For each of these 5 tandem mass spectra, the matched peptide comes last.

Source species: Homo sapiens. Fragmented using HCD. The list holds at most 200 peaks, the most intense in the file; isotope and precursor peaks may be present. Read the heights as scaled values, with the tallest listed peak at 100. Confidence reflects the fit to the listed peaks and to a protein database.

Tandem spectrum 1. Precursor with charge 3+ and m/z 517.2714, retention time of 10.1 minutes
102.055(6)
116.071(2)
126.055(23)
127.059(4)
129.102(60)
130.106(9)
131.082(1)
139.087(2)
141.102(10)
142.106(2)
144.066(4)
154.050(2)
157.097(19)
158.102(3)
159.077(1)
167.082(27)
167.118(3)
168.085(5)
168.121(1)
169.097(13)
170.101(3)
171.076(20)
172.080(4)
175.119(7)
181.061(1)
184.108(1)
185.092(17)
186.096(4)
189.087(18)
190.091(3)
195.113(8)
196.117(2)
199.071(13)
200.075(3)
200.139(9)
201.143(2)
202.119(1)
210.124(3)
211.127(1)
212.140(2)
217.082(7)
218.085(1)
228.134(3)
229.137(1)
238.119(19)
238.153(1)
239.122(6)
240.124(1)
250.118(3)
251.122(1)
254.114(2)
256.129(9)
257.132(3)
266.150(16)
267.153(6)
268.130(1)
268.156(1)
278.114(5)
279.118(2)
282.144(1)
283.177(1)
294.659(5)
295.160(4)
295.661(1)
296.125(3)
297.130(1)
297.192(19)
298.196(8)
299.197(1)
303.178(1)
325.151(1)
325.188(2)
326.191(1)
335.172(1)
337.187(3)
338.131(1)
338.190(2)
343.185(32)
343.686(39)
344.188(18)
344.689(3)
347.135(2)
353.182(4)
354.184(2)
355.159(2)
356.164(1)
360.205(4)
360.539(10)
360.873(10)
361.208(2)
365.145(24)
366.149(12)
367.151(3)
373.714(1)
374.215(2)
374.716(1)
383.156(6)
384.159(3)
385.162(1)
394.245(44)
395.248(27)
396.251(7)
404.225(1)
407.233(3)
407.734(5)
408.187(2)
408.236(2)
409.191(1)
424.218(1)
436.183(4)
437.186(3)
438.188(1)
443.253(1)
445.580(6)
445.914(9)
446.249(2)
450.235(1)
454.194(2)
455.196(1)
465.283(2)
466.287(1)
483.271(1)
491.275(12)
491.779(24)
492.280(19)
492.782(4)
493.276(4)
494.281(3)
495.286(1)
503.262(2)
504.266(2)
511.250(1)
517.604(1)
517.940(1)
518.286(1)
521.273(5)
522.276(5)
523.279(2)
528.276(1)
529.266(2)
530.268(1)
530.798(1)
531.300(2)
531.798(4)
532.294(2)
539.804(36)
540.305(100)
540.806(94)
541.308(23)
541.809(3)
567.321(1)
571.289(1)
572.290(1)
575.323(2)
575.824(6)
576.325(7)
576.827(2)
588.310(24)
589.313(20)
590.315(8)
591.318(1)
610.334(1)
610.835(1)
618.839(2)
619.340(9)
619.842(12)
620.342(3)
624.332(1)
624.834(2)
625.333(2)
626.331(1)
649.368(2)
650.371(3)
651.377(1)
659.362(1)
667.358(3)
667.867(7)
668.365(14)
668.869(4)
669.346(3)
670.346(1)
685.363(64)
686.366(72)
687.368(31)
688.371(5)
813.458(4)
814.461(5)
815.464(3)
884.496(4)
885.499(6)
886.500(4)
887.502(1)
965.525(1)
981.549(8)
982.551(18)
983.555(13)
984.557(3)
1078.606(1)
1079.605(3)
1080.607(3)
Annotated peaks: y1 = 175.119, y6 = 686.366, y6(2+) = 343.686, y7 = 814.461, y7(2+) = 407.734, y8 = 885.499, y8(2+) = 443.253, y9 = 982.551, y9(2+) = 491.779, y10 = 1079.605, y10(2+) = 540.305, y11(2+) = 575.824, y12(2+) = 619.340, y13(2+) = 667.867, y13(3+) = 445.580, y4-17(2+) = 238.119, y5-18 = 571.289, y6-17(2+) = 335.172, y9-17 = 965.525, y9-17(2+) = 483.271, y10-18(2+) = 531.300, y10-17(2+) = 531.798, y12-18(2+) = 610.334, y12-17(2+) = 610.835, y13-17(2+) = 659.362, b2-17 = 199.071, b3-17 = 296.125, b2-17+i = 200.075, b3-17+i = 297.130, y6(2+)+i = 344.188, y6(2+)+2i = 344.689, y7(2+)+i = 408.236, y13(3+)+i = 445.914, y13(3+)+2i = 446.249, y9(2+)+i = 492.280, y9(2+)+2i = 492.782, y10(2+)+i = 540.806, y10(2+)+2i = 541.308, y10(2+)+3i = 541.809, y5-18+i = 572.290, y11(2+)+i = 576.325, y11(2+)+2i = 576.827, y12(2+)+i = 619.842, y12(2+)+2i = 620.342, y6+i = 687.368, y6+2i = 688.371, y7+i = 815.464, y8+i = 886.500, y8+2i = 887.502, y9+i = 983.555, y9+2i = 984.557, y10+i = 1080.607
ID: QSPSAPPAKPPSTQ(+0.98)R (confidence 90%)

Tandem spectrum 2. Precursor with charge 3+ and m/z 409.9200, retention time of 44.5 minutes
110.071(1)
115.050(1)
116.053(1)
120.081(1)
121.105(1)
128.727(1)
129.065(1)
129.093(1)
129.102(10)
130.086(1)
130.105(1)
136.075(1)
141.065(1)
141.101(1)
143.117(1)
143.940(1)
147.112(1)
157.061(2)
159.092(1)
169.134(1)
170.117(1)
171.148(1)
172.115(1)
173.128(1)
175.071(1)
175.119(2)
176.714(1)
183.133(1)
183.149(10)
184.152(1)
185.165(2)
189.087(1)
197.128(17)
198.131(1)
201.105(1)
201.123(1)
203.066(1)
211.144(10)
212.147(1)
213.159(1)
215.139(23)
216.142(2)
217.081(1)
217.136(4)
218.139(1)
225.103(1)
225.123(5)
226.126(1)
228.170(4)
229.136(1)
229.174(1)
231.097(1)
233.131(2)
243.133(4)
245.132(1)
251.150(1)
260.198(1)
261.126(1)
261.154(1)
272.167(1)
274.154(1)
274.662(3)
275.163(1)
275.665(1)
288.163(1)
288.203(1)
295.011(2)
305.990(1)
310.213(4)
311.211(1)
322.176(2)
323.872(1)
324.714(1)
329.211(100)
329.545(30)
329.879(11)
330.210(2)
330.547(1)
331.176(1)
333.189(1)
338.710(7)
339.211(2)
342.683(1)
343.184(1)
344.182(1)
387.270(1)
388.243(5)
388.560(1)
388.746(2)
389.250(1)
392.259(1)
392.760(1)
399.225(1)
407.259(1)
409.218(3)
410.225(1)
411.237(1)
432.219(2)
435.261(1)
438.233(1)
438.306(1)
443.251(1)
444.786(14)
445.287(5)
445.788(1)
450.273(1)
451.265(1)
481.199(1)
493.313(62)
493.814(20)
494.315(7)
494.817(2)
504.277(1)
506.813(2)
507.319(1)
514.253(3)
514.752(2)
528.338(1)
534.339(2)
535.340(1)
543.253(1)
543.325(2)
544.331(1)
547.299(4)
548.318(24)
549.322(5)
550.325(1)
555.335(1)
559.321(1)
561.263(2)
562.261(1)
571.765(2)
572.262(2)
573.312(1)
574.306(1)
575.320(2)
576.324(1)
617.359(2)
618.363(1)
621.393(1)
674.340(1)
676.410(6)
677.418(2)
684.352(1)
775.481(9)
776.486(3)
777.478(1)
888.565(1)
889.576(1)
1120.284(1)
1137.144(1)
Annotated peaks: y1 = 175.119, y2 = 288.203, y3 = 451.265, y4 = 548.318, y4(2+) = 274.662, y5 = 676.410, y5(2+) = 338.710, y6 = 775.481, y6(2+) = 388.243, y7 = 888.565, y7(2+) = 444.786, y8(2+) = 493.313, y8(3+) = 329.211, b2 = 243.133, b7 = 777.478, b2-18 = 225.123, b3-18 = 322.176, b4-18 = 435.261, a2 = 215.139, internal-LP-28 = 183.149, internal-LV-28 = 185.165, internal-LP = 211.144, internal-LV = 213.159, internal-VK = 228.170, internal-PLV = 310.213, internal-PLVK = 438.306, Y immonium = 136.075, internal-LP-28+i = 184.152, internal-LP+i = 212.147, a2+i = 216.142, b2-18+i = 226.126, internal-VK+i = 229.174, y4(2+)+i = 275.163, y4(2+)+2i = 275.665, y8(3+)+i = 329.545, y8(3+)+2i = 329.879, y5(2+)+i = 339.211, y6(2+)+i = 388.746, y6(2+)+2i = 389.250, y7(2+)+i = 445.287, y7(2+)+2i = 445.788, y8(2+)+i = 493.814, y8(2+)+2i = 494.315, y8(2+)+3i = 494.817, y4+i = 549.322, y4+2i = 550.325, y5+i = 677.418, y6+i = 776.486, y7+i = 889.576
ID: Q(+0.98)LPLVKPYLR (confidence 99%)

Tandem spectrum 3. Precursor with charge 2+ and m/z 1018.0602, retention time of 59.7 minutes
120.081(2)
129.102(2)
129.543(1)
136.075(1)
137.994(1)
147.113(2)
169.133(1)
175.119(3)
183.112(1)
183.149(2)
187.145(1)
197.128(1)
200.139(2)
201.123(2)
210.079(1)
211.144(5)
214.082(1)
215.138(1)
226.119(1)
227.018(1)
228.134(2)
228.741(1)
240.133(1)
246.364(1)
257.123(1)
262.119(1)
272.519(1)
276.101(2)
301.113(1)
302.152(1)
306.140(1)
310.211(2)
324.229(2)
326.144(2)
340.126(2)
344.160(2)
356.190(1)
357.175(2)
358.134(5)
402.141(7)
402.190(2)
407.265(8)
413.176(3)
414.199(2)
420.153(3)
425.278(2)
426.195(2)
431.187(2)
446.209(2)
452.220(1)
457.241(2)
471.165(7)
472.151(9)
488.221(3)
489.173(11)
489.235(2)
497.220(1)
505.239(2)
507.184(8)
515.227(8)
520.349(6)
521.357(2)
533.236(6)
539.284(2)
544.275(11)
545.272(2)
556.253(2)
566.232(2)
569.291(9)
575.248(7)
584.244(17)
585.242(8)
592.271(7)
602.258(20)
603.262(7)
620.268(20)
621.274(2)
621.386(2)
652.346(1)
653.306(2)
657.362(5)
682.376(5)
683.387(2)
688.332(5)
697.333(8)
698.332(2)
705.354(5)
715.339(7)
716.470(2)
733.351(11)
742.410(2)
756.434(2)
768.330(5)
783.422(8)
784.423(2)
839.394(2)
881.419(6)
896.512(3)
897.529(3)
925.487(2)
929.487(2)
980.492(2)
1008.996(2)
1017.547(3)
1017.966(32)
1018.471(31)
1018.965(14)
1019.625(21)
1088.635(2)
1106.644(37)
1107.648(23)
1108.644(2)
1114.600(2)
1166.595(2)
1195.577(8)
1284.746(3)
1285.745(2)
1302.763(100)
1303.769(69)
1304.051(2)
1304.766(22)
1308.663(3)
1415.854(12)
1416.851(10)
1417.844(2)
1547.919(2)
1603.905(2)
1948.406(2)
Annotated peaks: y1 = 147.113, y5 = 569.291, y6 = 682.376, y7 = 783.422, y8 = 896.512, y10 = 1106.644, y12 = 1302.763, y13 = 1415.854, y15 = 1603.905, b2 = 201.123, b6 = 489.235, b7 = 620.268, b8 = 733.351, b10 = 929.487, y1-18 = 129.102, y10-18 = 1088.635, y12-18 = 1284.746, b2-18 = 183.112, b5-18 = 414.199, b7-18 = 602.258, b8-18 = 715.339, a7 = 592.271, a8 = 705.354, internal-PV-28 = 169.133, internal-LP-28 = 183.149, internal-LT-28 = 187.145, internal-PV = 197.128, internal-LP = 211.144, internal-LT = 215.138, internal-SGM = 276.101, internal-GML = 302.152, internal-LPV = 310.211, internal-PLL = 324.229, internal-LPVP = 407.265, internal-PLLT = 425.278, internal-PVPLL = 520.349, Y immonium = 136.075, internal-PVPLL+i = 521.357, b7-18+i = 603.262, b7+i = 621.274, y7+i = 784.423, y10+i = 1107.648, y10+2i = 1108.644, y12-18+i = 1285.745, y12+i = 1303.769, y12+2i = 1304.766, y13+i = 1416.851, y13+2i = 1417.844
ID: ISSGSGMLPVPLLTIYSATK (confidence 99%)

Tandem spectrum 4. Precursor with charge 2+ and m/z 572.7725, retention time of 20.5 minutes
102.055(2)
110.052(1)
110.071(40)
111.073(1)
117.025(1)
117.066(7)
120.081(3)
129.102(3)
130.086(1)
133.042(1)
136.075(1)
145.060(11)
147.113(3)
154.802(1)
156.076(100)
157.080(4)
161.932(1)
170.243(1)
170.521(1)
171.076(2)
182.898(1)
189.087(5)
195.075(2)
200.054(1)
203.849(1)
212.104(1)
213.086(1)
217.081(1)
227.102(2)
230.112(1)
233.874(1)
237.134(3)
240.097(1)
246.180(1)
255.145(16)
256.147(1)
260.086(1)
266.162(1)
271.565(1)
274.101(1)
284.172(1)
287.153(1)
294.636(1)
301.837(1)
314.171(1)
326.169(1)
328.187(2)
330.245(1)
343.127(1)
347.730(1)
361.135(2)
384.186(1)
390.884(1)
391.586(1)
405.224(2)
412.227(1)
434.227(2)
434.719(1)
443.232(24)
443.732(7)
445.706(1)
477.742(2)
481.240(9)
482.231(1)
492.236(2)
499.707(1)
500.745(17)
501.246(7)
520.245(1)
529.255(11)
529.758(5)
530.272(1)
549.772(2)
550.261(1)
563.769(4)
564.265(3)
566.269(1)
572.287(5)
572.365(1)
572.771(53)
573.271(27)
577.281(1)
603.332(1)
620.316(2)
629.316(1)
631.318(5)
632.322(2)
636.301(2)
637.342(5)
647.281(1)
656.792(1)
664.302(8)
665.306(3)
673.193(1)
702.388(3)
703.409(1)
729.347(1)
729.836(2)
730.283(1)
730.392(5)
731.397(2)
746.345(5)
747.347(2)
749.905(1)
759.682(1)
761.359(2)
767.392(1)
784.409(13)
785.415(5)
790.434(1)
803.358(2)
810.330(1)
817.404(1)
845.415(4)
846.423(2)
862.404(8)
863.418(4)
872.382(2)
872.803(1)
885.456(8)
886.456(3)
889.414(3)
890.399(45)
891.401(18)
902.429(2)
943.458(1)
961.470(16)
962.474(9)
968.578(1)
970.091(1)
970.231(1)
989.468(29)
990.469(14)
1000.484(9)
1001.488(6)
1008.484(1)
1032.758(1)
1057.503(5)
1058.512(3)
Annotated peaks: y1 = 156.076, y2 = 255.145, y3 = 384.186, y4 = 481.240, y5 = 637.342, y6 = 784.409, y7 = 885.456, y7(2+) = 443.232, y8 = 1000.484, y8(2+) = 500.745, y9 = 1057.503, y9(2+) = 529.255, b2 = 145.060, b3 = 260.086, b4 = 361.135, b6 = 664.302, b7 = 761.359, b8 = 890.399, b8(2+) = 445.706, b9 = 989.468, y2-18 = 237.134, y5-17 = 620.316, y7-18(2+) = 434.227, y7-17(2+) = 434.719, y8-17(2+) = 492.236, y9-18(2+) = 520.245, b4-18 = 343.127, b6-17 = 647.281, b8-18 = 872.382, a2 = 117.066, a8 = 862.404, a9 = 961.470, p-18(2+) = 563.769, p(2+) = 572.771, internal-N(+0.98)T-28 = 189.087, internal-N(+0.98)T = 217.081, internal-PE = 227.102, internal-GN(+0.98)T = 274.101, internal-PEV = 326.169, internal-TFR = 405.224, internal-FRPE = 530.272, E immonium = 102.055, H immonium = 110.071, F immonium = 120.081, H immonium+i = 111.073, y1+i = 157.080, y2+i = 256.147, y7(2+)+i = 443.732, y8(2+)+i = 501.246, y9(2+)+i = 529.758, p(2+)+i = 573.271, b6+i = 665.306, y6+i = 785.415, y7+i = 886.456, b8+i = 891.401, a9+i = 962.474, b9+i = 990.469, y8+i = 1001.488, y9+i = 1058.512
ID: SGN(+0.98)TFRPEVH (confidence 99%)

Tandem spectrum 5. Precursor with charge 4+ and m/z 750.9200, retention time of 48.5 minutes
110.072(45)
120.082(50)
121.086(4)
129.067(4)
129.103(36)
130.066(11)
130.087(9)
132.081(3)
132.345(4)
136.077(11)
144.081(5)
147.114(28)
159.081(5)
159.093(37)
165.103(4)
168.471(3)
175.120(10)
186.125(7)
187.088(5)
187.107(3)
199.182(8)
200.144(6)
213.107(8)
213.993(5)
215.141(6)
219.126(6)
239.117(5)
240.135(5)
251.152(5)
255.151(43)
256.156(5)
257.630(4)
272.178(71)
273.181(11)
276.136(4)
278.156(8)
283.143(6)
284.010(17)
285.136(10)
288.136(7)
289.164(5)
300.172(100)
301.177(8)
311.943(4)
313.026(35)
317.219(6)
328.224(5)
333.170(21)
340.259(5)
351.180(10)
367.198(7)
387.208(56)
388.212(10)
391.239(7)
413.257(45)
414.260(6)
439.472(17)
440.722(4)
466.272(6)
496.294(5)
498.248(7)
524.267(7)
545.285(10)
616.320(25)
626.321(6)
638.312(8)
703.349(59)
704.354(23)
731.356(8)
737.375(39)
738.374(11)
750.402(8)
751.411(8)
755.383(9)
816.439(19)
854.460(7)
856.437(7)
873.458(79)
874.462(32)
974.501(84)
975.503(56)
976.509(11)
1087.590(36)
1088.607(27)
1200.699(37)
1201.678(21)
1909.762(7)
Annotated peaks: y1 = 175.120, y2 = 289.164, y4 = 545.285, y5 = 616.320, y6 = 703.349, y7 = 816.439, y8 = 873.458, y9 = 974.501, y10 = 1087.590, y8-17 = 856.437, internal-LLT = 328.224, internal-LLL = 340.259, internal-WLL = 413.257, Y immonium = 136.077, W immonium = 159.093, internal-WLL+i = 414.260, y6+i = 704.354, y8+i = 874.462, y9+i = 975.503, y9+2i = 976.509
ID: (+42.01)-QIINYRTDAKQKWLLLTGISAQQNR (confidence 90%)